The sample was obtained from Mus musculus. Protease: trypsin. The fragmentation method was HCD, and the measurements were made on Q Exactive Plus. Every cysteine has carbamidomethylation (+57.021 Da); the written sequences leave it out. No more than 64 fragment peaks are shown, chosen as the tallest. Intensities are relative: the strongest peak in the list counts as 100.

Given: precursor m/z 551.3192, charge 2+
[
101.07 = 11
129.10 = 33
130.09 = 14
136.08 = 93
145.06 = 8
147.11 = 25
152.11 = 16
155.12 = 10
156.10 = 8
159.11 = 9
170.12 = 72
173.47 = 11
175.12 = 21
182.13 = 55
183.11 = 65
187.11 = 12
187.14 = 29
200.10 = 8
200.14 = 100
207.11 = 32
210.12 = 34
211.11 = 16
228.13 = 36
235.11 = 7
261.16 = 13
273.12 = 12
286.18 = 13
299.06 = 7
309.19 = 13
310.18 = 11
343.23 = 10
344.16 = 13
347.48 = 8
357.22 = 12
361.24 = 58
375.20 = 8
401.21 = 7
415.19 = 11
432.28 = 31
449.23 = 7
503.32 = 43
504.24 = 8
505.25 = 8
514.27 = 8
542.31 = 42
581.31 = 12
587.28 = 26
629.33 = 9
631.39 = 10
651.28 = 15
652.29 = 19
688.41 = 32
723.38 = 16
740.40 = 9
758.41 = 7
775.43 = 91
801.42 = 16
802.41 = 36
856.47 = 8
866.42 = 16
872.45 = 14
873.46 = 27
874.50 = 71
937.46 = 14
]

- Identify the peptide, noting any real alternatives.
  * QVVSGQAAK[+86.0368]K | strong

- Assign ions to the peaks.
  200.14 a2
775.43 y7
874.50 y8
361.24 y2
503.32 y4
542.31 prec-H2O++
228.13 b2
210.12 b2-H2O
129.10 y1-H2O
688.41 y6
432.28 y3
147.11 y1
723.38 b8-H2O
211.11 b2-NH3
130.09 y1-NH3
309.19 b3-H2O
344.16 internal SGQA
286.18 internal AK[+86.0368]
273.12 internal SGQ
581.31 b6-H2O
357.22 internal AAK[+86.0368]
187.11 internal VS
101.07 a1
310.18 b3-NH3
343.23 y2-H2O
631.39 y5
159.11 internal VS-CO
145.06 internal SG
200.10 internal QA
758.41 y7-NH3

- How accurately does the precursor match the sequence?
  The calculated value is m/z 551.3168, and the resulting error is +4.4 ppm.